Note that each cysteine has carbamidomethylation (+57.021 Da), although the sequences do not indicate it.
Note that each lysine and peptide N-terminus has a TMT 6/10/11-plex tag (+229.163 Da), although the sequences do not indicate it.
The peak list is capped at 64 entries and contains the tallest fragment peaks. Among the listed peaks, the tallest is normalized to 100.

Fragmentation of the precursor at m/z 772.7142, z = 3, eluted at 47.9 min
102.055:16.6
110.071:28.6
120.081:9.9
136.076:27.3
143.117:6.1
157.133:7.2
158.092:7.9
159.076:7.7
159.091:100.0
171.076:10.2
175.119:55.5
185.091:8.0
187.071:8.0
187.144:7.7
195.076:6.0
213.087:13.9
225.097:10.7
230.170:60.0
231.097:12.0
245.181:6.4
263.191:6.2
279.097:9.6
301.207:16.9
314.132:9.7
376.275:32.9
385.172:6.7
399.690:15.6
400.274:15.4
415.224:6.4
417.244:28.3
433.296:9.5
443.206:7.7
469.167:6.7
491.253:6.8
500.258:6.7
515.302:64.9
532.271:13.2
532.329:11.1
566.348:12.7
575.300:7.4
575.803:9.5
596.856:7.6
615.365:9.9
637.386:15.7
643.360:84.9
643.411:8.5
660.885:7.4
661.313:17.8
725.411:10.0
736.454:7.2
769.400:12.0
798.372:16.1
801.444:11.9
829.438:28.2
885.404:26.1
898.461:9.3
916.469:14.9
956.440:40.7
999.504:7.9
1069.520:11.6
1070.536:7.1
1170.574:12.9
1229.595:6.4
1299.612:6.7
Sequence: AVDQWSTETIASHEDIER
Chance of being right: 99%
PTMs: only the fixed ones
Calculated monoisotopic mass: 2315.1233 Da
Error: -1.1 ppm
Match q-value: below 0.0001
Observed mass: 2315.121 Da
Order taken from the database: I16-E17
Peaks accounted for: 159.09: imm(W), 643.36: b4, 515.30: b3, 230.17: tag ion, 175.12: y1, 956.44: y8, 110.07: imm(H), 417.24: y3, 829.44: b5, 885.40: y7, 661.31: y5, 301.21: b1, 102.06: imm(E), 798.37: y6, 399.69: y6++, 400.27: b2, 916.47: b6, 213.09: internal-TE-H2O, 532.27: y4, 1170.57: y10, 231.10: internal-TE, 801.44: a5, 1069.52: y9, 225.10: internal-SH, 615.37: a4, 898.46: b6-H2O, 158.09: y1-NH3, 999.50: b7-H2O, 443.21: y7++, 159.08: internal-AS, 469.17: internal-SHED, 1299.61: y11, 1229.60: b9-H2O

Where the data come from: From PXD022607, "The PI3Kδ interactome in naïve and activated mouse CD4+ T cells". Taxonomy: Mus musculus. Protease for the digest: trypsin. Mass spectrometer Q Exactive Plus, fragmentation HCD.